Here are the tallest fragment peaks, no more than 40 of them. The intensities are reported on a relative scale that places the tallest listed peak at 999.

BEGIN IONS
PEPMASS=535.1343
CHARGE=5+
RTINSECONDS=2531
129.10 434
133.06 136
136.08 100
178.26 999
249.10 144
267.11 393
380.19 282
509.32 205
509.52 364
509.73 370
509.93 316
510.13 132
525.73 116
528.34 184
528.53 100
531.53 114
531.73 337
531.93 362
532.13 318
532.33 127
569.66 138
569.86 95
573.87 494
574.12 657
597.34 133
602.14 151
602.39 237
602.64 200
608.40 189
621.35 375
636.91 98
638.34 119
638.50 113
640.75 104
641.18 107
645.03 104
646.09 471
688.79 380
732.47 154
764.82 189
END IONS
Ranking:
#1 [Acetyl]-SHLPMKLLRKKIEKRNLKLRQ: 0.90
Modified residues: acetylation on the N-terminus
Monoisotopic mass: 2670.6319 Da
Intensity explained: 49%
Source protein: ATP-dependent RNA helicase DDX18 (DDX18, Q9NVP1)
Location: 2-22
Organism: Homo sapiens
Peak annotations:
| m/z | ion |
|---|---|
| 646.09 | y15+++ |
| 267.11 | b2 |
| 688.79 | y16+++ |
| 509.73 | y20^5 M+2 |
| 509.52 | y20^5 M+1 |
| 531.93 | precursor-NH3^5 M+1 |
| 531.73 | precursor-NH3^5 |
| 532.13 | precursor-NH3^5 M+2 |
| 509.93 | y20^5 M+3 |
| 380.19 | b3 |
| 509.32 | y20^5 |
| 764.82 | y18+++ |
| 608.40 | y14+++ |
| 528.34 | y8++ |
| 732.47 | y17+++ |
| 249.10 | b2-H2O |
| 532.33 | precursor-NH3^5 M+3 |
| 531.53 | precursor-H2O^5 |

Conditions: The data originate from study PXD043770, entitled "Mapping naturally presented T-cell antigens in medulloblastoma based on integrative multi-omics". Material from Homo sapiens was analysed. Conditions of this sample: material: brain tumor tissue; clinical group: medulloblastoma; extract: HLA class II immunoprecipitation (Tü39 and L243). Take into account that no protease digestion was applied to these peptides. Which instrument and fragmentation? Orbitrap Fusion Lumos and HCD.